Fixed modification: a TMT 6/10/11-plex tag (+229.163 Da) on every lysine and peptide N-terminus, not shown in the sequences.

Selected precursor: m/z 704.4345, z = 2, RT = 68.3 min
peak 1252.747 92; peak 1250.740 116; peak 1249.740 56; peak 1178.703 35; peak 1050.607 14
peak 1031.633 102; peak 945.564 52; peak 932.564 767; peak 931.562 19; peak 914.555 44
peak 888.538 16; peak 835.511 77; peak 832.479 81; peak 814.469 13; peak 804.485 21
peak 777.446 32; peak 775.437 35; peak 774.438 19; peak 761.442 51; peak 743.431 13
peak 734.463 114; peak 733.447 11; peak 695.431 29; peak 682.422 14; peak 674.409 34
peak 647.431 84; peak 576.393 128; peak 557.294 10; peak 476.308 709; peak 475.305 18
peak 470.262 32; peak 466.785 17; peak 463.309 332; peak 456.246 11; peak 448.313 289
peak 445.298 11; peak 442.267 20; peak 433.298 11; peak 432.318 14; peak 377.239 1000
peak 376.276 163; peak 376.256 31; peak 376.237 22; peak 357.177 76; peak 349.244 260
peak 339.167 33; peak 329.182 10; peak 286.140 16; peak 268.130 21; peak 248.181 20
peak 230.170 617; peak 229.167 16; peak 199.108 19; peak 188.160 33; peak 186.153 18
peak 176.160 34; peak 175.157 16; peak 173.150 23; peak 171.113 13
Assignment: FVPTSAISK (99%)
Precursor mass error: +0.4 ppm
Intensity explained: 87%
Bond coverage: 8 of 8
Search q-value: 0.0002
Protein's organism: Drosophila melanogaster
Peak identities: 376.276 y1 | 463.309 y2 | 576.393 y3 | 647.431 y4 | 734.463 y5 | 835.511 y6 | 932.564 y7 | 466.785 y7 2+ | 1031.633 y8 | 377.239 b1 | 476.308 b2 | 674.409 b4 | 761.442 b5 | 832.479 b6 | 945.564 b7 | 445.298 y2-H2O | 914.555 y7-H2O | 743.431 b5-H2O | 814.469 b6-H2O | 349.244 a1 | 448.313 a2 | 733.447 a5 | 804.485 a6 | 695.431 precursor-H2O 2+ | 171.113 int. PT-CO | 199.108 int. PT | 268.130 int. PTS-H2O | 286.140 int. PTS | 357.177 int. PTSA | 470.262 int. PTSAI | 557.294 int. PTSAIS | 230.170 intact tag

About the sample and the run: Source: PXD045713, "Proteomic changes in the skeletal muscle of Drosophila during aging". Sampled organism(s): Drosophila melanogaster. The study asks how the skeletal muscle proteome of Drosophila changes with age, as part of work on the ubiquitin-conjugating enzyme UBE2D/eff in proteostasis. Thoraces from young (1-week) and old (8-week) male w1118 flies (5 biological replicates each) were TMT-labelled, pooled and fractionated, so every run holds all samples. Experimental condition: run type: fraction series; strain: w1118; material: thorax (skeletal muscle), male; mixed conditions: age 1 week and 8 weeks; fraction: 11. The protein sample was treated with trypsin for digestion. Data were collected with HCD fragmentation on Orbitrap Fusion.